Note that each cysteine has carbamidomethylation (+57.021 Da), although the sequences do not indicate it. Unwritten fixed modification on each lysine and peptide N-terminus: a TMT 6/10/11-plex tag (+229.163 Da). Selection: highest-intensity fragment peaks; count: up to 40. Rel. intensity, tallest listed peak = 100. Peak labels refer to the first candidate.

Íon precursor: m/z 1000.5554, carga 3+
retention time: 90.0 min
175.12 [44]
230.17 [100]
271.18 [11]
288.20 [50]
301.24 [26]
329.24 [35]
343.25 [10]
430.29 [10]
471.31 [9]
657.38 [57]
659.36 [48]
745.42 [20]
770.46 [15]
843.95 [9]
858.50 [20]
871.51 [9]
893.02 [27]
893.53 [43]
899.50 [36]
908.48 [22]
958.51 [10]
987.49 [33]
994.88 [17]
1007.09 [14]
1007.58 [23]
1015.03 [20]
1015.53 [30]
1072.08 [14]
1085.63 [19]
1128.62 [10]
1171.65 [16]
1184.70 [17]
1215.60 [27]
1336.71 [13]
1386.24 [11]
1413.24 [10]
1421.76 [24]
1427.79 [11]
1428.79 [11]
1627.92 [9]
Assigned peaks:
mz,ion
175.12,y1 +R
288.20,y2 +L
745.42,y7
858.50,y8 +I
1085.63,y10 +NI
1184.70,y11 +V
657.38,y12++ +E
1427.79,y13 +N
893.02,y14++ +K
1007.09,y16++ +LD
329.24,b1 +V
430.29,b2 +T
659.36,b4 +ND
987.49,b7 +VND
1215.60,b9 +LD
843.95,b11++ +KN
908.48,b12++ +E
1015.03,b14++ +VN
271.18,y2-NH3
301.24,a1
994.88,p-NH3+++
230.17,intact tag
893.53,y14++ M+1
1007.58,y16++ M+1
1015.53,b14++ M+1
1428.79,y13 M+1
Peptide call: VTNDVNDLDKNEVNIISGALELR
Estimated confidence: 99%
Chemical formula: C123[13C]8H221N33[15N]2O44 | Theoretical neutral mass: 2998.6341 Da | Explained intensity: 79% | Cleavages seen: 14 of 22 | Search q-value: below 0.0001 | Residues the ladder does not order: N3-D4, V5-D7, L8-D9, S17-E21

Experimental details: Taxonomy: Drosophila melanogaster. Sample conditions: material: embryos; time: 18-24 h after egg laying; extract: anti-HA immunoprecipitation; mixed conditions: BRWD3-HA IP and Oregon-R control IP, 3 replicates each. Proteolysis: trypsin. Instrument: Orbitrap Fusion; fragmentation: HCD.